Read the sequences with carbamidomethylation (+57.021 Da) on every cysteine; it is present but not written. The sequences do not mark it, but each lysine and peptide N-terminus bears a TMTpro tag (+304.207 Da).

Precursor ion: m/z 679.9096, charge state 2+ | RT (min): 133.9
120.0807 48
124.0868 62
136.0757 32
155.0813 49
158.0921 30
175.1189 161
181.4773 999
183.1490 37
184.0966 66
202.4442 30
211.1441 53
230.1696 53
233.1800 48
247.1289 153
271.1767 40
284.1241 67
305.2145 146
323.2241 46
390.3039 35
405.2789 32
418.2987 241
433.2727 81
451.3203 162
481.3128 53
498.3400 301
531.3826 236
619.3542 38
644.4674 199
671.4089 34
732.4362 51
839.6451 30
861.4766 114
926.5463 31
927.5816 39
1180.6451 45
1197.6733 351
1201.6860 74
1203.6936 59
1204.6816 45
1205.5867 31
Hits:
1. QWLEPLLR: high
PTMs: only the fixed ones
Molecular formula: C58[13C]7H104N14[15N]2O15
Precursor error: +0.3 ppm
Intensity explained: 25%
Bonds covered: 5 of 7
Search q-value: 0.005
Organism: Mus musculus
Observed mass: 1357.805 Da
Peak labels: 158.0921 (y1-NH3) | 175.1189 (y1) | 271.1767 (y2-NH3) | 305.2145 (intact tag) | 405.2789 (a1) | 433.2727 (b1) | 481.3128 (y4-NH3) | 498.3400 (y4) | 619.3542 (b2) | 732.4362 (b3) | 861.4766 (b4) | 926.5463 (y7)

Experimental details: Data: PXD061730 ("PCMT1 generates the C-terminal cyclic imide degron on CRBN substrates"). The study's record names Homo sapiens and Mus musculus. Recorded for this sample: run type: fraction series; material: hippocampus; tmt channels: wild type and Crbn knockout mice (4 each); fraction: 7. The protease used was trypsin. Setup: Orbitrap Eclipse, HCD.